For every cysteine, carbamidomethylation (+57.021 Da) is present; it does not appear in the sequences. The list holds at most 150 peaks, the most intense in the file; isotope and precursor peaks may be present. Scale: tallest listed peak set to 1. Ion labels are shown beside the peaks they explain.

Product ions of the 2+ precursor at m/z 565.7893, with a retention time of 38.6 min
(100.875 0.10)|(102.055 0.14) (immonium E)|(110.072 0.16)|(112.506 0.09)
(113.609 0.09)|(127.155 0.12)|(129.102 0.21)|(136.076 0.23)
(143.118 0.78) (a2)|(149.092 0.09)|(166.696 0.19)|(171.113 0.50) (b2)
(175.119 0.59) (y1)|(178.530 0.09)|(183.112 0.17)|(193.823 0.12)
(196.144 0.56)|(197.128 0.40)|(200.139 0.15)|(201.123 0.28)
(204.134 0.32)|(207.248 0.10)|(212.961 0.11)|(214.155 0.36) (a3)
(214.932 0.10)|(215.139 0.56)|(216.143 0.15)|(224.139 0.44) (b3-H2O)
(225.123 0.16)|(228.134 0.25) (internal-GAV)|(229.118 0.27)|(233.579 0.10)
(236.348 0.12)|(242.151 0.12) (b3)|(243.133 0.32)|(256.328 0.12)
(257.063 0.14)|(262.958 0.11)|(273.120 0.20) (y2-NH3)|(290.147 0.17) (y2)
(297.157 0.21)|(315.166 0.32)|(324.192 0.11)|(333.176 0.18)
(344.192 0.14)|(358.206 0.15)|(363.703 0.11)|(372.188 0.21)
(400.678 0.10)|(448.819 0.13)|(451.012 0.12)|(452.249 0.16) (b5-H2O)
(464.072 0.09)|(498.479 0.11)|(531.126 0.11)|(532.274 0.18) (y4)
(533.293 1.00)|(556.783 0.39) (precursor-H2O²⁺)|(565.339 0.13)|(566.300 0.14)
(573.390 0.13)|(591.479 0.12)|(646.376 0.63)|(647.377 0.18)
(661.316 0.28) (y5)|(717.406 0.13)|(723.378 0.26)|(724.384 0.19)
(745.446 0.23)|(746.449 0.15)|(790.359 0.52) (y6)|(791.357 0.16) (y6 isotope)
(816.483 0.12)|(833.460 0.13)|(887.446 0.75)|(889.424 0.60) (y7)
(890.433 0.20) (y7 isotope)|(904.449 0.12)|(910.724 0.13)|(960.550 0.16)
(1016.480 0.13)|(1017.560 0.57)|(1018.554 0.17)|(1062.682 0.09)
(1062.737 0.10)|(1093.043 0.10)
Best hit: IGAVEEELN[+0.9840]R (99%)
Modifications: deamidation on N9
Precursor mass error: +2.2 ppm
Backbone bonds with an ion: 7 of 9
Organism: Homo sapiens
Precursor neutral mass: 1129.564 Da

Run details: Sample from Homo sapiens. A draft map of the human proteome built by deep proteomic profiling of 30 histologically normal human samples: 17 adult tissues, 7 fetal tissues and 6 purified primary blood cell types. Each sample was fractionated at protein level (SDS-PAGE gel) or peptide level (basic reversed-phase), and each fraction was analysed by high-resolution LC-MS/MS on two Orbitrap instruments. Recorded for this sample: clinical group: histologically normal; time: adult; material: esophagus; extract: basic reversed-phase peptide fractionation; method: basic reversed-phase fractionation, LTQ Orbitrap Velos; fraction: 22. Digest: trypsin. Tandem mass spectra were obtained by HCD.